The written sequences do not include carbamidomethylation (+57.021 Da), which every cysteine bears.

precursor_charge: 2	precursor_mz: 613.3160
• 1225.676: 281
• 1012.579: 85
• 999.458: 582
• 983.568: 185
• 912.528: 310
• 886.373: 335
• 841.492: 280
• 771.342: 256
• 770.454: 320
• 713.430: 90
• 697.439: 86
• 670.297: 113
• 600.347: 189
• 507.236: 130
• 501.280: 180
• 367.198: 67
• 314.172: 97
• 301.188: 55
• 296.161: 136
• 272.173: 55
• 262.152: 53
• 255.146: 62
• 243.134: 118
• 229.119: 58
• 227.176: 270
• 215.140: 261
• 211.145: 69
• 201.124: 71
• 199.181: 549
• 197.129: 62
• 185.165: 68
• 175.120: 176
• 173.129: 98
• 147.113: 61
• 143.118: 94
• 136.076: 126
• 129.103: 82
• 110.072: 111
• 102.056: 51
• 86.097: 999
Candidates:
1) IIIDTYGGMSR (prob. 0.99)
Molecular formula: C53H88N14O17S; Theoretical neutral mass: 1224.6173 Da; Error: +0.2 ppm; Share of listed intensity explained: 51%; Bonds covered: 7 of 10; Protein match: S-adenosylmethionine synthase (metK, A0ABY3ZBU8); Species: Streptomyces rimosus; Measured neutral mass: 1224.617 Da
Assignments:
m/z 175.120: y1
m/z 262.152: y2
m/z 507.236: y5
m/z 670.297: y6
m/z 771.342: y7
m/z 886.373: y8
m/z 999.458: y9
m/z 227.176: b2
m/z 199.181: a2
m/z 201.124: internal ID-CO
m/z 229.119: internal ID
m/z 86.097: immonium L/I
m/z 136.076: immonium Y

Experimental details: Sampled organism(s): Streptomyces rimosus subsp. rimosus. Enzymatic digestion was performed using trypsin. Mass spectrometer used: Q Exactive HF. Processing: isotope clusters collapsed and converted to charge 1; other peaks left as measured.